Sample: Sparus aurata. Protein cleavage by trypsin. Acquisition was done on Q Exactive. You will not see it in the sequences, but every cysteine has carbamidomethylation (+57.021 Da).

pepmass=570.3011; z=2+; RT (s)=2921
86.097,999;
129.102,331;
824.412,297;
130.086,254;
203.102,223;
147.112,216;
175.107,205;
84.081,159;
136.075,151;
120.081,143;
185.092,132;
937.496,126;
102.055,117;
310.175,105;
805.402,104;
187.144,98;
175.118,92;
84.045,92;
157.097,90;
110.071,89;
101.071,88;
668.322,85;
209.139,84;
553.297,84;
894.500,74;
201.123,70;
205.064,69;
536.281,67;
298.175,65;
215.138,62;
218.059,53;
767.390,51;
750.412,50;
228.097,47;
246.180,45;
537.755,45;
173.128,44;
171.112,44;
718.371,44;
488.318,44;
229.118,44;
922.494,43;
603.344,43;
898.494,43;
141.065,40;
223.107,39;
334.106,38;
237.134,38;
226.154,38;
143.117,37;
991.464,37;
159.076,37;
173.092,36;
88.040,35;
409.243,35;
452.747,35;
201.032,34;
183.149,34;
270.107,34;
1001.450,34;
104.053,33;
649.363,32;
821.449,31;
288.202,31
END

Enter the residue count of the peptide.
It has 11 residues.

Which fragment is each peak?
147.11 (y1 +K), 310.18 (y2 +Y), 409.24 (y3 +V), 553.30 (y5 +GS), 668.32 (y6 +D), 767.39 (y7 +V), 824.41 (y8 +G), 937.50 (y9 +I), 203.10 (b2 +TT), 129.10 (y1-18), 130.09 (y1-17), 185.09 (b2-18), 298.18 (b3-18), 175.11 (a2), 143.12 (internal IG-28), 157.10 (internal GV), 171.11 (internal IG), 187.14 (internal TI-28), 215.14 (internal TI), 84.08 (immonium K-17), 86.10 (immonium L/I), 88.04 (immonium D), 136.08 (immonium Y)

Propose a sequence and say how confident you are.
TTIGVDGSVYK
Confidence: 99%
Probable co-eluting peptide: GCTATLGNFAK/2 at m/z 570.28, with 218.06 (b2), 536.28 (y5), 649.36 (y6), 750.41 (y7), 821.45 (y8), 922.49 (y9)